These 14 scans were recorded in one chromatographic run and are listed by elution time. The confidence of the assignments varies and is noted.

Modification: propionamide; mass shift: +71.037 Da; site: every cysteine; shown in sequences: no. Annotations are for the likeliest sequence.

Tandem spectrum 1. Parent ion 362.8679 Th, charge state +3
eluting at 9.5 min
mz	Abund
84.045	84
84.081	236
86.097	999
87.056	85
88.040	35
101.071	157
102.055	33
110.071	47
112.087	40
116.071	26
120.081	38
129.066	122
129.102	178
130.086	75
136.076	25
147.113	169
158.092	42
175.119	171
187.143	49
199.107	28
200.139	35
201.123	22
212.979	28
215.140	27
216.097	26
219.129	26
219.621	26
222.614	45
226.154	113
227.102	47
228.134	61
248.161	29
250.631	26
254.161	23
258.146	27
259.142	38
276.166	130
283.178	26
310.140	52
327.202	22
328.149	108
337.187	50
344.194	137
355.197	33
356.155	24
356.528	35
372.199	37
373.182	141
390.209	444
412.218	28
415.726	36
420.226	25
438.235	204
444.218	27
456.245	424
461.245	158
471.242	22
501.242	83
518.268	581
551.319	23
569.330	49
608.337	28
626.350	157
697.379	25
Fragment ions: imm(E-H2O) at 84.045, imm(K-NH3) at 84.081, imm(L/I) at 86.097, imm(N) at 87.056, internal-GA-CO at 101.071, imm(E) at 102.055, imm(R-NH3) at 112.087, internal-GA at 129.066, y1-NH3 at 158.092, y1 at 175.119, internal-TL-CO at 187.143, internal-PE-CO at 199.107, internal-TL at 215.140, internal-NT at 216.097, b4-H2O^2 at 219.621, y4-NH3^2 at 222.614, b2 at 226.154, internal-PE at 227.102, y5-H2O^2 at 250.631, y2-NH3 at 259.142, y2 at 276.166, internal-PET-H2O at 310.140, a3 at 327.202, internal-PET at 328.149, b3-H2O at 337.187, b3 at 355.197, y3-H2O at 372.199, y3-NH3 at 373.182, y3 at 390.209, b4-H2O at 438.235, y4-NH3 at 444.218, b4 at 456.245, y4 at 461.245, y9-NH3^2 at 471.242, y5-NH3 at 501.242, y5 at 518.268, b5-H2O at 551.319, b5 at 569.330, b6-H2O at 608.337, b6 at 626.350
Call: KPETLGANTR (very strong, 99%)
Calculated monoisotopic mass: 1085.5829 Da; Explained intensity: 81%; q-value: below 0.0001; Source protein: UDP-glucuronosyltransferase (MGC152010, A0A3Q1MKS1); Organism: Bos taurus; Measured neutral mass: 1085.582 Da

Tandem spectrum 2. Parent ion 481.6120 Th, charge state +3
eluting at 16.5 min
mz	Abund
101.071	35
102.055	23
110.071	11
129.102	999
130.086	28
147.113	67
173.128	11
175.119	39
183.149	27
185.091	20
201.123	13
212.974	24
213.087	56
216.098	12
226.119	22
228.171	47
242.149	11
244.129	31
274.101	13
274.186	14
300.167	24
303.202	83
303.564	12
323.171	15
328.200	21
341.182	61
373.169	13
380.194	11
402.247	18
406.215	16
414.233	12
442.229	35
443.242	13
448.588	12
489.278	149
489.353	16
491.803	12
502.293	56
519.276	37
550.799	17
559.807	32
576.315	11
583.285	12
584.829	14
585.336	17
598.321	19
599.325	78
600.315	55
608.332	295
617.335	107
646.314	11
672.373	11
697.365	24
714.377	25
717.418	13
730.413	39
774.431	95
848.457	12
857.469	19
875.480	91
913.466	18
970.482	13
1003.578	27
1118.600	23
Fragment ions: y1-H2O at 129.102, y1-NH3 at 130.086, y1 at 147.113, b2 at 228.171, internal-TDG at 274.101, y3 at 303.202, internal-KPD at 341.182, internal-VTDG at 373.169, internal-PDKT at 442.229, y13^3 at 448.588, y10^2 at 502.293, y5 at 519.276, y11-H2O^2 at 550.799, y11^2 at 559.807, internal-PDKTGV at 598.321, b12^2 at 599.325, y12^2 at 608.332, y13^2 at 672.373, y7 at 717.418, y8 at 774.431, y9-H2O at 857.469, y9 at 875.480, y10 at 1003.578, y11 at 1118.600
Call: VKPDKTGVVTDGVK (very strong, 99%)
Calculated monoisotopic mass: 1441.8140 Da; Explained intensity: 68%; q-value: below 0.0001; Measured neutral mass: 1441.814 Da
Looks chimeric with: LKQQSELQSQVR/3 at m/z 481.94, with y1 at 175.119, y2 at 274.186, y3 at 402.247, y4 at 489.278, b5 at 585.336, y5 at 617.335, b6 at 714.377

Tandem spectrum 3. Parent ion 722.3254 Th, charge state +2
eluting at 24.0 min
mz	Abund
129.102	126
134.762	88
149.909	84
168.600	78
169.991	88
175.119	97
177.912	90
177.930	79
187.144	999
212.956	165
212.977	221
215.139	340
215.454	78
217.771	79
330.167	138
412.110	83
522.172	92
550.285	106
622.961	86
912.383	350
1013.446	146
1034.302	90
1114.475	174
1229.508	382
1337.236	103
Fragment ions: y1-H2O at 129.102, a2 at 187.144, b2 at 215.139, b3 at 330.167, y5 at 550.285, y8 at 912.383, y9 at 1013.446, y10 at 1114.475, y11 at 1229.508
Call: TLDTTGCMSSQTK (strong, 90%)
Calculated monoisotopic mass: 1442.6381 Da; Explained intensity: 63%; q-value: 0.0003; Source protein: Carnitine O-palmitoyltransferase 1, muscle isoform (CPT1A, A0A3Q1M507); Organism: Bos taurus; Measured neutral mass: 1442.636 Da

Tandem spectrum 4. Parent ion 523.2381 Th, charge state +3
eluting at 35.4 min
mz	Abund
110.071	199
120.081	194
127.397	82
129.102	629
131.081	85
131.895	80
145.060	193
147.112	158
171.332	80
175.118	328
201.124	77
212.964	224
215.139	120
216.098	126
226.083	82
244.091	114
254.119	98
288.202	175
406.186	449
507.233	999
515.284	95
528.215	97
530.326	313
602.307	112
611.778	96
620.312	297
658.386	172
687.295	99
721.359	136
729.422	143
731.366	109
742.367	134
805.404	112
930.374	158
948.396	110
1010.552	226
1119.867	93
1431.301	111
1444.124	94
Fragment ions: imm(H) at 110.071, imm(F) at 120.081, y1 at 175.118, internal-TL at 215.139, a2 at 216.098, b2-H2O at 226.083, b2 at 244.091, y4^2 at 254.119, y3 at 406.186, y4 at 507.233, b4 at 528.215, y5-H2O at 602.307, y5 at 620.312, y6 at 721.359, b8-H2O at 930.374, b8 at 948.396
Call: NEFHTSMTLTGCR (very strong, 99%)
Calculated monoisotopic mass: 1566.6919 Da; Explained intensity: 50%; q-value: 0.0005; Source protein: 2-Hydroxyacid oxidase 2 (HAO2, Q3ZBW2); Organism: Bos taurus; Measured neutral mass: 1566.692 Da
Looks chimeric with: SGEGVKPSPAQLELR/3 at m/z 523.29, with b2 at 145.060, y2 at 288.202, y4 at 530.326, y5 at 658.386, y6 at 729.422, b8 at 742.367, y9 at 1010.552

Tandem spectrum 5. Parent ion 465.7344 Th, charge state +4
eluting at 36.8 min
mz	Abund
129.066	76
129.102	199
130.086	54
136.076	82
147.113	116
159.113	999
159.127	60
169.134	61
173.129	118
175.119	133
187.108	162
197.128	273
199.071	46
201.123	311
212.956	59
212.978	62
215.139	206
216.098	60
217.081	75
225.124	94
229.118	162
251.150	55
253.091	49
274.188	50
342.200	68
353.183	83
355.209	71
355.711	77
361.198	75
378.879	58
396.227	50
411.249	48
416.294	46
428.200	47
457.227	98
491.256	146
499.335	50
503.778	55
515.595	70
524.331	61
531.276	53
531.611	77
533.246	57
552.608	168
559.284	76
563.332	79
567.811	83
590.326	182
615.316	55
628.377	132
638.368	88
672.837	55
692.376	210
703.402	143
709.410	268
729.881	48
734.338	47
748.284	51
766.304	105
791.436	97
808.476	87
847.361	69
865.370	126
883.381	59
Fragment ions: y1-H2O at 129.102, y1-NH3 at 130.086, y1 at 147.113, a2 at 159.113, b2 at 187.108, y6^2 at 396.227, y3 at 416.294, y4-CH4SO at 499.335, y13^3 at 515.595, y4 at 563.332, y10^2 at 615.316, y5-CH4SO at 628.377, y11^2 at 672.837, y5 at 692.376, y6 at 791.436, b8-H2O at 865.370, b8 at 883.381
Call: SVESLDHDSVVEM(+15.99)IRK (very strong, 99%)
Calculated monoisotopic mass: 1858.9095 Da; Explained intensity: 36%; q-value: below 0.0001; Source protein: Na(+)/H(+) exchange regulatory cofactor NHE-RF3 (PDZK1, Q3T0X8); Organism: Bos taurus; Measured neutral mass: 1858.908 Da
Looks chimeric with: ELQNTVANLHVR/3 at m/z 465.26, with y1 at 175.119, y2 at 274.188, y3 at 411.249, y4 at 524.331, y5 at 638.368, y6 at 709.410, y7 at 808.476

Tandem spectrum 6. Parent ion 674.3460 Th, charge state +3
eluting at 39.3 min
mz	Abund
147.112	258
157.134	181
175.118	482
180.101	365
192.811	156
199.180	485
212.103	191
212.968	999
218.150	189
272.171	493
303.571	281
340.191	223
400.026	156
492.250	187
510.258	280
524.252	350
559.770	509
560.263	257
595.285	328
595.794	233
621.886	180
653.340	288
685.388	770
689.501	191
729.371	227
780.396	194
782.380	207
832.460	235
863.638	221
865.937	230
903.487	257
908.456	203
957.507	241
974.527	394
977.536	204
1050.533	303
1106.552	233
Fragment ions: y1 at 147.112, a2 at 199.180, y2 at 218.150, b9^2 at 524.252, b10^2 at 559.770, b11^2 at 595.285, y6 at 685.388, y7 at 832.460, y8 at 903.487, y9-NH3 at 957.507, y9 at 974.527
Call: LIDHM(+15.99)VQGHAAFPELQAK (strong, 90%)
Calculated monoisotopic mass: 2020.0200 Da; Explained intensity: 36%; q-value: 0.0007; Source protein: FGGY carbohydrate kinase domain-containing protein (FGGY, A0AAA9TQQ4); Organism: Bos taurus; Measured neutral mass: 2020.016 Da

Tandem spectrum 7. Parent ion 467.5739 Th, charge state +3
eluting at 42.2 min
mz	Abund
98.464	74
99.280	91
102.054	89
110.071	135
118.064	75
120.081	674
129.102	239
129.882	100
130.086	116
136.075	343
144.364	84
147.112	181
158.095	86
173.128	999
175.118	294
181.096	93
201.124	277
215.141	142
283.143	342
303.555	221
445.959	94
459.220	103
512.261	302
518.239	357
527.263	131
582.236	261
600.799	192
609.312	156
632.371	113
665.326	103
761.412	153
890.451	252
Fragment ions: imm(E) at 102.054, imm(F) at 120.081, imm(Y) at 136.075, y1-NH3 at 158.095, a2 at 173.128, y1 at 175.118, b2 at 201.124, y8^2 at 527.263, y9^2 at 600.799, y5 at 632.371, y6 at 761.412, y7 at 890.451
Call: SIFYEEELSKR (very strong, 99%)
Calculated monoisotopic mass: 1399.6983 Da; Explained intensity: 52%; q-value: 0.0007; Source protein: Serine/threonine-protein kinase MRCK alpha (CDC42BPA, F1MH45); Organism: Bos taurus; Measured neutral mass: 1399.700 Da

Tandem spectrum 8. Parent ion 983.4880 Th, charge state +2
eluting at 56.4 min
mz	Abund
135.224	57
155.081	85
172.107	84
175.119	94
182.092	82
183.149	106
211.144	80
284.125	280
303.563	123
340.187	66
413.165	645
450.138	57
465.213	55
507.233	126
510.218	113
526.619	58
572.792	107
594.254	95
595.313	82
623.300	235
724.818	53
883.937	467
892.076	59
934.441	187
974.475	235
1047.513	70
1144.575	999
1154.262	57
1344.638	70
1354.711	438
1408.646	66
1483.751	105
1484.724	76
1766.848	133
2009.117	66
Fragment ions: internal-PG at 155.081, a2 at 172.107, y1 at 175.119, b2-H2O at 182.092, internal-PI-CO at 183.149, internal-PI at 211.144, internal-PGE at 284.125, internal-EPI at 340.187, internal-PGEE at 413.165, b5-H2O at 465.213, y4 at 507.233, internal-PGEEP at 510.218, y10^2 at 572.792, b6-H2O at 594.254, internal-PGEEPI at 623.300, y16^2 at 883.937, y8 at 934.441, p-H2O^2 at 974.475, y9 at 1047.513, y10 at 1144.575, y12 at 1354.711, y13 at 1483.751, y16 at 1766.848
Call: QAPGEEPIPLGQLEASCR (strong, 90%)
Calculated monoisotopic mass: 1964.9626 Da; Explained intensity: 86%; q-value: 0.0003; Source protein: Dipeptidase 1 (DPEP1, Q3SZM7); Organism: Bos taurus; Measured neutral mass: 1964.961 Da

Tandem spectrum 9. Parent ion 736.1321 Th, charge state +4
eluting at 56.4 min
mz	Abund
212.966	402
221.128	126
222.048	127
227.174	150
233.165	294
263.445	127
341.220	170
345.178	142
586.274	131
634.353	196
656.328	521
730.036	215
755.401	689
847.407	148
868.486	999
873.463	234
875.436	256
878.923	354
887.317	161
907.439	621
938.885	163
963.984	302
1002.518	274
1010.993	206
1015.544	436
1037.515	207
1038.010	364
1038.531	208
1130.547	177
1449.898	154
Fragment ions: y3-H2O at 345.178, b6 at 656.328, b7 at 755.401, b8 at 868.486, y17-CH4SO^2 at 875.436, y16^2 at 878.923, y17^2 at 907.439, y18^2 at 963.984, b9 at 1015.544, y19^2 at 1037.515, y19^2 M+1 at 1038.010
Call: RLAAEDVIFIGPDTHAIQAM(+15.99)GDKIESK (weak, 60%)
Measured neutral mass: 2940.499 Da

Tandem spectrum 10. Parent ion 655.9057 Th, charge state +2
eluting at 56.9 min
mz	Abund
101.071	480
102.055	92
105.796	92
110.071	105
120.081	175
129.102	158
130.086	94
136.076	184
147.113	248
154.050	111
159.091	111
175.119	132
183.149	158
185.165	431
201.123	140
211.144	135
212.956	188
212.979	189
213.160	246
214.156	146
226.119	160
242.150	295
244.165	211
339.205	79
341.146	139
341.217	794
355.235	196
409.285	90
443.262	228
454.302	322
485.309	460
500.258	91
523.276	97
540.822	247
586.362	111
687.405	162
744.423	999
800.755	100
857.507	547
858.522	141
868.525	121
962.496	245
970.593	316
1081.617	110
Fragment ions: imm(Q) at 101.071, y1-H2O at 129.102, y1-NH3 at 130.086, y1 at 147.113, a2 at 185.165, b2 at 213.160, internal-IQ-CO at 214.156, internal-PQ at 226.119, internal-IQ at 242.150, internal-PQL at 339.205, b3 at 341.217, internal-IQL at 355.235, b4 at 454.302, y4 at 485.309, y10-H2O^2 at 540.822, y5 at 586.362, y6 at 687.405, y7 at 744.423, y8 at 857.507, y9 at 970.593, y10-NH3 at 1081.617
Call: VIQLLGTTPQLK (very strong, 99%)
Calculated monoisotopic mass: 1309.7969 Da; Explained intensity: 67%; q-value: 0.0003; Source protein: Focadhesin (FOCAD, A0A3Q1MN26); Organism: Bos taurus; Measured neutral mass: 1309.797 Da

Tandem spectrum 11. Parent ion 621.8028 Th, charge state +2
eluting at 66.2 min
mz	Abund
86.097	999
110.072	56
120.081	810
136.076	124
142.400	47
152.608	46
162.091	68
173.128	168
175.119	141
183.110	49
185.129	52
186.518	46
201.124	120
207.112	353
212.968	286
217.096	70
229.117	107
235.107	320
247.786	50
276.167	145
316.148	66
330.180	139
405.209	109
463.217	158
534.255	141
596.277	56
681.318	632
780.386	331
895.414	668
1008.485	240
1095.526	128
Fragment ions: imm(L/I) at 86.097, imm(F) at 120.081, internal-SI-CO at 173.128, y1 at 175.119, internal-SI at 201.124, a2 at 207.112, b2-H2O at 217.096, internal-ID at 229.117, b2 at 235.107, y2 at 276.167, internal-SID at 316.148, b3-H2O at 330.180, y3 at 405.209, b4 at 463.217, y4 at 534.255, y5 at 681.318, y6 at 780.386, y7 at 895.414, y9 at 1095.526
Call: FSIDVFEETR (very strong, 99%)
Calculated monoisotopic mass: 1241.5928 Da; Explained intensity: 83%; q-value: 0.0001; Source protein: Homogentisate 1,2-dioxygenase (HGD, A0A3Q1N7G4); Organism: Bos taurus; Measured neutral mass: 1241.591 Da

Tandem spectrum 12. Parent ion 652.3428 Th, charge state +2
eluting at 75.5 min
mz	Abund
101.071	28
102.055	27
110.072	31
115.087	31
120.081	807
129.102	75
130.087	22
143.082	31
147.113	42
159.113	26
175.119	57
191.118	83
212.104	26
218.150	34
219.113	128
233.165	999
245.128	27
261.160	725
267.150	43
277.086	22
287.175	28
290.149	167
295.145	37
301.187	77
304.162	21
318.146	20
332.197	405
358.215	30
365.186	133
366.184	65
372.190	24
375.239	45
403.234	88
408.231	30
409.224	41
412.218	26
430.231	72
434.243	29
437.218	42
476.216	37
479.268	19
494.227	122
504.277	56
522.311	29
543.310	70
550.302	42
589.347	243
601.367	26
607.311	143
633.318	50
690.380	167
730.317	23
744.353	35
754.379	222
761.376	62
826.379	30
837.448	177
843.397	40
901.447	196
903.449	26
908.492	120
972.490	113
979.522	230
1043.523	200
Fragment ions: imm(E) at 102.055, internal-AA-CO at 115.087, imm(F) at 120.081, y1-H2O at 129.102, y1-NH3 at 130.087, internal-AA at 143.082, y1 at 147.113, internal-FA-CO at 191.118, y2 at 218.150, internal-FA at 219.113, a2 at 233.165, b2 at 261.160, internal-FF-CO at 267.150, internal-EM(+15.99) at 277.086, internal-FAA at 290.149, internal-FF at 295.145, y3-CH4SO at 301.187, y5^2 at 304.162, b3 at 332.197, y3 at 365.186, a4 at 375.239, b4 at 403.234, internal-FFL at 408.231, y4-CH4SO at 430.231, internal-FAAF at 437.218, y4-H2O at 476.216, internal-AFFL at 479.268, y4 at 494.227, a5 at 522.311, y5-CH4SO at 543.310, b5 at 550.302, y5 at 607.311, y6-CH4SO at 690.380, y6 at 754.379, y7-CH4SO at 837.448, y7 at 901.447, y8-CH4SO at 908.492, y8 at 972.490, y9-CH4SO at 979.522, y9 at 1043.523
Call: LFAAFFLEM(+15.99)AK (very strong, 99%)
Calculated monoisotopic mass: 1302.6682 Da; Explained intensity: 85%; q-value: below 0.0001; Source protein: Carnosine dipeptidase 1 (CNDP1, F1MWP9); Organism: Bos taurus; Measured neutral mass: 1302.671 Da

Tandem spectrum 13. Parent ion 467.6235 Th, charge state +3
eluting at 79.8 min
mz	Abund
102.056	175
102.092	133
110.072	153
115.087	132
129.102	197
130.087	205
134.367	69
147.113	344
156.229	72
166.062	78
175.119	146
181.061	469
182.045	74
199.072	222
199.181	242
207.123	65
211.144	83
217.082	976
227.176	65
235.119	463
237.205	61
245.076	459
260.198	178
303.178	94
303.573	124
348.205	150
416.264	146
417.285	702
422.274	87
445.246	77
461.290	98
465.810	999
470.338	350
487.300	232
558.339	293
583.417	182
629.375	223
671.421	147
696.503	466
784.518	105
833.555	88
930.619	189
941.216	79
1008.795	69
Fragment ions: imm(E) at 102.056, imm(H) at 110.072, y1-H2O at 129.102, y1-NH3 at 130.087, y1 at 147.113, internal-LL-CO at 199.181, internal-PH-CO at 207.123, internal-LP at 211.144, a2 at 217.082, internal-LL at 227.176, internal-PH at 235.119, b2 at 245.076, y2 at 260.198, internal-LPH at 348.205, y7^2 at 417.285, internal-LLPH at 461.290, y8^2 at 465.810, y4 at 470.338, internal-PHILP at 558.339, y5 at 583.417, internal-PHILPL at 671.421, y6 at 696.503, y7 at 833.555, y8 at 930.619
Call: DELLPHILPLLK (very strong, 99%)
Calculated monoisotopic mass: 1399.8439 Da; Explained intensity: 73%; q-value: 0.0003; Measured neutral mass: 1399.849 Da

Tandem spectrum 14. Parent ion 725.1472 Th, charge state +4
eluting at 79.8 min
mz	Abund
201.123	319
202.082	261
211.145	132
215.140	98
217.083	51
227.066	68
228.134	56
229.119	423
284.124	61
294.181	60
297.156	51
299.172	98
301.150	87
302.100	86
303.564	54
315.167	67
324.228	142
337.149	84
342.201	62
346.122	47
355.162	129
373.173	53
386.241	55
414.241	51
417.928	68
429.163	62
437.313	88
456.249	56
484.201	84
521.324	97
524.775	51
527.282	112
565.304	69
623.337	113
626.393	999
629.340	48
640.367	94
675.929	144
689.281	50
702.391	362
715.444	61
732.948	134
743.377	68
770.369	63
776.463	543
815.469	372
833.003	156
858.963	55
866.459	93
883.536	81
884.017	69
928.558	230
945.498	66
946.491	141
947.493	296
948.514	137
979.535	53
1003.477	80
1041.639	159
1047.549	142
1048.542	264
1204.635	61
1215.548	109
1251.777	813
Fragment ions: a2 at 201.123, internal-SN at 202.082, internal-PI at 211.145, internal-TI at 215.140, internal-TD at 217.083, internal-LN at 228.134, b2 at 229.119, internal-ISN-H2O at 297.156, internal-LNA at 299.172, internal-SNV at 301.150, internal-ISN at 315.167, internal-PIL at 324.228, b3 at 342.201, internal-TDE at 346.122, y11^3 at 417.928, internal-PILI at 437.313, b4 at 456.249, y9^2 at 521.324, b5 at 527.282, b6-NH3 at 623.337, y11^2 at 626.393, b6 at 640.367, y12^2 at 675.929, y6 at 702.391, y13^2 at 732.948, b7-NH3 at 770.369, y14^2 at 776.463, y7 at 815.469, y15^2 at 833.003, y16^2 at 883.536, y8 at 928.558, b9 at 1003.477, y9 at 1041.639, b11-H2O at 1215.548, y11 at 1251.777
Call: VELNALM(+15.99)TDETISNVPILILGNKIDR (very strong, 99%)
Calculated monoisotopic mass: 2896.5580 Da; Explained intensity: 72%; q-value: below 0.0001; Source protein: Small COPII coat GTPase SAR1A (SAR1A, Q3T0D7); Organism: Bos taurus; Measured neutral mass: 2896.560 Da

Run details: The sample material stems from Bos taurus. Conditions of this sample: strain: German Holstein; material: kidney cortex and medulla; medium: total mixed ration, 15% crude protein. Digestion: trypsin. Measurements were performed with Q Exactive HF as the instrument.